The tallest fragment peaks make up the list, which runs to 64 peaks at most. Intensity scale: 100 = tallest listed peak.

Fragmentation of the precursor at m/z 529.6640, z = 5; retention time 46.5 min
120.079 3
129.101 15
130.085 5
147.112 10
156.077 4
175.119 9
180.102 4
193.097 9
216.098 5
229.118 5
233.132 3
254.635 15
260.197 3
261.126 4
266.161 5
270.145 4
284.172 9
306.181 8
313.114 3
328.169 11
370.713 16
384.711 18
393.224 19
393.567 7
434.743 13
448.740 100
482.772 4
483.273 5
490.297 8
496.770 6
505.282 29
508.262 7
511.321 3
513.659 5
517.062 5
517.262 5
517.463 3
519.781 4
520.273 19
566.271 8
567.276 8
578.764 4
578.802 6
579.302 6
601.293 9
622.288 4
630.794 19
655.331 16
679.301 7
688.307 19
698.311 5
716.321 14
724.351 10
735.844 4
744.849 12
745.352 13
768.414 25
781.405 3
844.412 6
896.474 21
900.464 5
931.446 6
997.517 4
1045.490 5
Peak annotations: 120.08 = imm F | 129.10 = y1-18 | 130.09 = y1-17 | 147.11 = y1 | 216.10 = int SQ | 229.12 = int ID | 233.13 = int LM[Oxidation]-28 | 254.64 = b4^2+ | 261.13 = int LM[Oxidation] | 266.16 = y2-18 | 284.17 = y2 | 328.17 = b5^2+ | 384.71 = b6^2+ | 448.74 = b7^2+ | 496.77 = b8-17^2+ | 505.28 = b8^2+ | 508.26 = b4 | 578.76 = y10-17^2+ | 578.80 = b9^2+ | 579.30 = b9^2+ 13C | 601.29 = y5 | 630.79 = y11^2+ | 655.33 = b5 | 679.30 = y12-18^2+ | 688.31 = y12^2+ | 698.31 = y6-18 | 716.32 = y6 | 735.84 = y13-18^2+ | 744.85 = y13^2+ | 745.35 = y13^2+ 13C | 768.41 = b6 | 844.41 = y7 | 896.47 = b7 | 931.45 = y8 | 1045.49 = y9
Leading candidate: HRVDFLQLM[Oxidation]IDSQNSKDSETHK (very high)
Monoisotopic mass: 2643.2711 Da
Matched intensity: 69%
Observed mass: 2643.284 Da
Order taken from the database: H1-D4, S12-Q13, S18-T20

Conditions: This sample is of Homo sapiens origin. Recorded for this sample: clinical group: histologically normal; time: fetal; material: liver; extract: basic reversed-phase peptide fractionation; method: basic reversed-phase fractionation, LTQ Orbitrap Elite; fraction: 33. Protease used: trypsin. The method of fragmentation was HCD.